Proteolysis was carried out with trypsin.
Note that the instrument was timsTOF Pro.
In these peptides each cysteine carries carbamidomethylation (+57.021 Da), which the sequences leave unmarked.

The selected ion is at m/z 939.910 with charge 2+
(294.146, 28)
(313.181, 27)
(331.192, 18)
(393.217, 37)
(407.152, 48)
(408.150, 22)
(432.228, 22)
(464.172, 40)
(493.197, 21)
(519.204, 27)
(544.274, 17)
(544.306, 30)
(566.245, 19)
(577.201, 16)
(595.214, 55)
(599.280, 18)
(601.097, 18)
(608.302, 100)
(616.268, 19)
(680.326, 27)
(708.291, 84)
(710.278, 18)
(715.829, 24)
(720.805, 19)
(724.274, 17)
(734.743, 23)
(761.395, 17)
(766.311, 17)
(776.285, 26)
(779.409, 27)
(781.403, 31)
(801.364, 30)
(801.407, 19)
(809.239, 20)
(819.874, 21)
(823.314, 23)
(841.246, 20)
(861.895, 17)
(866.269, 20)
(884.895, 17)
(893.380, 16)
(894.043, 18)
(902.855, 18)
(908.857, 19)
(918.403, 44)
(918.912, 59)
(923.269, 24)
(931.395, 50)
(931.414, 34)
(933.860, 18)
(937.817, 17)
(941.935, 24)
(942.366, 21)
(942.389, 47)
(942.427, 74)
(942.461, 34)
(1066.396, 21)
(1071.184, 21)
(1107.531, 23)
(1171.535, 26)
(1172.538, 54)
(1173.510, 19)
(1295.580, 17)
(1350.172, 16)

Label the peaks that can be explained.
294.146 -> y2 +M[Oxidation]K, 393.217 -> y3 +V, 608.302 -> y5 +SQ, 779.409 -> y6 +K[Carbamyl], 942.461 -> y7 +Y, 1171.535 -> y9 +DN, 801.364 -> y13^2+, 407.152 -> b3 +NYE, 464.172 -> b4 +G, 595.214 -> b5 +M, 708.291 -> b6 +I, 823.314 -> b7 +D, 544.306 -> y5-64, 761.395 -> y6-18, 1107.531 -> y9-64, 577.201 -> b5-18, 931.414 -> p-17^2+

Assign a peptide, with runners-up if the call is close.
NYEGMIDNYK[Carbamyl]SQVM[Oxidation]K
How sure: highly likely, 90%
Not ruled out: none in contention